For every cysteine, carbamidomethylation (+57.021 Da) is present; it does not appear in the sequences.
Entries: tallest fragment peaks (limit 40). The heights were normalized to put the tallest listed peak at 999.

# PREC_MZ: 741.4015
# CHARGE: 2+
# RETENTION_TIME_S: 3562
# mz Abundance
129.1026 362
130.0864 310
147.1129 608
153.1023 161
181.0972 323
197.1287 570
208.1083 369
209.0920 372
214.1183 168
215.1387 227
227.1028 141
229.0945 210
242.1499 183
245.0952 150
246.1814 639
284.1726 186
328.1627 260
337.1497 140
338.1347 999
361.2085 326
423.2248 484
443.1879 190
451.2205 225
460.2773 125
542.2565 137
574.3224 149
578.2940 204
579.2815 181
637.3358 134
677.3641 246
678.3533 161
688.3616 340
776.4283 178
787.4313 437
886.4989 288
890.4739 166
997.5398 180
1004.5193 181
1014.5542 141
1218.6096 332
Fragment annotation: 338.1347: b3-17, 246.1814: y2, 147.1129: y1, 787.4313: y7, 209.0920: b2-17, 208.1083: b2-18, 129.1026: y1-18, 688.3616: y6, 1218.6096: b11-18, 361.2085: y3, 130.0864: y1-17, 886.4989: y8, 328.1627: internal VNN, 451.2205: b4-17, 229.0945: internal NN, 578.2940: b5-18, 443.1879: internal NNVD, 242.1499: internal IQ, 1004.5193: b9-18, 579.2815: b5-17, 997.5398: y9-17, 776.4283: b7-18, 214.1183: internal VN, 890.4739: b8-18, 574.3224: y5, 227.1028: internal PE, 1014.5542: y9, 337.1497: b3-18, 460.2773: y4
Best candidate: QPEIQVVNNVDVK
Conf.: 0.99
Also possible: none found
Modified residues: none | Theoretical neutral mass: 1480.7886 Da | Mass error: -0.1 ppm | Matched intensity: 75% | Backbone bonds with an ion: 9 of 12 | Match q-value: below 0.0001 | Taxon: Proteus mirabilis | Precursor neutral mass: 1480.788 Da | Residues the ladder does not order: Q1-I4

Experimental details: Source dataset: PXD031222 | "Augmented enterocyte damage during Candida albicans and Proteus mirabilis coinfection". Species listed for the study: Candida albicans and Proteus mirabilis HI4320. Sample conditions: strain: HI4320; medium: KBM cell culture medium; treatment: none (unconditioned medium); time: 5 h. The protease here was trypsin. Instrument of acquisition: Q Exactive HF.